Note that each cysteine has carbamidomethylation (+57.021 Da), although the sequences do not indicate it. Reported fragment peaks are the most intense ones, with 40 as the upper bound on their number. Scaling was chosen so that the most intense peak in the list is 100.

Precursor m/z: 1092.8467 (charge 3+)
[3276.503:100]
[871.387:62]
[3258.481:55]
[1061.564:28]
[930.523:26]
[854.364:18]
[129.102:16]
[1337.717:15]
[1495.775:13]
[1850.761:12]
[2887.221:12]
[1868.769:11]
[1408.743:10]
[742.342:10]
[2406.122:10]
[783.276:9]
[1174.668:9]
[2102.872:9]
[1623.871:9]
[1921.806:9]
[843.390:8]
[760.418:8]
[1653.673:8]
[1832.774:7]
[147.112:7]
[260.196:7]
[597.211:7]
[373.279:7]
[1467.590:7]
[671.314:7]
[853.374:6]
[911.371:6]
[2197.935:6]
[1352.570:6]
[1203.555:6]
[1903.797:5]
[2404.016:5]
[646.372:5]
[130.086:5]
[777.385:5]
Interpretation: QREEQAEPD[-18.0106]GTEDADKSAYLMGLNSADLLK
P(correct): 0.40
Not ruled out: QREEQAEPDGTED[-18.0106]ADKSAYLMGLNSADLLK (confidence 0.20); QREEQAEPDGTE[-18.0106]DADKSAYLMGLNSADLLK (confidence 0.10); QREEQAEPDGTEDAD[-18.0106]KSAYLMGLNSADLLK (confidence 0.05); something else (confidence 0.25)
Too few site-determining ions to place the modification firmly.
Protein match: Myosin-6 (Myh6, Q02566)
Residues: 369-398
Taxon: Mus musculus
Identified fragments, taking the likeliest candidate: [(147.112, "y_1"), (260.196, "y_2"), (373.279, "y_3"), (646.372, "y_6"), (760.418, "y_7"), (930.523, "y_9"), (1061.564, "y_10"), (1337.717, "y_12"), (1408.743, "y_13"), (1495.775, "y_14"), (1623.871, "y_15"), (2406.122, "y_23"), (1203.555, "y_23²⁺"), (671.314, "b_5"), (742.342, "b_6"), (871.387, "b_7"), (1352.570, "b_12"), (1467.590, "b_13"), (1653.673, "b_15"), (1868.769, "b_17"), (2102.872, "b_19"), (2404.016, "b_22"), (129.102, "y_1-H2O"), (130.086, "y_1-NH3"), (853.374, "b_7-H2O"), (854.364, "b_7-NH3"), (1850.761, "b_17-H2O"), (1921.806, "b_18-H2O"), (2197.935, "b_20-H2O"), (2887.221, "b_27-NH3"), (843.390, "a_7"), (3276.503, "p"), (597.211, "int. PD[-18.0106]GTED")]

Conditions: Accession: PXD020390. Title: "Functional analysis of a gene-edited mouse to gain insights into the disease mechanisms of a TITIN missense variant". Sample source (organism): Mus musculus. Conditions of this sample: material: heart. Protease: trypsin. The experiment used Q Exactive as its mass spectrometer.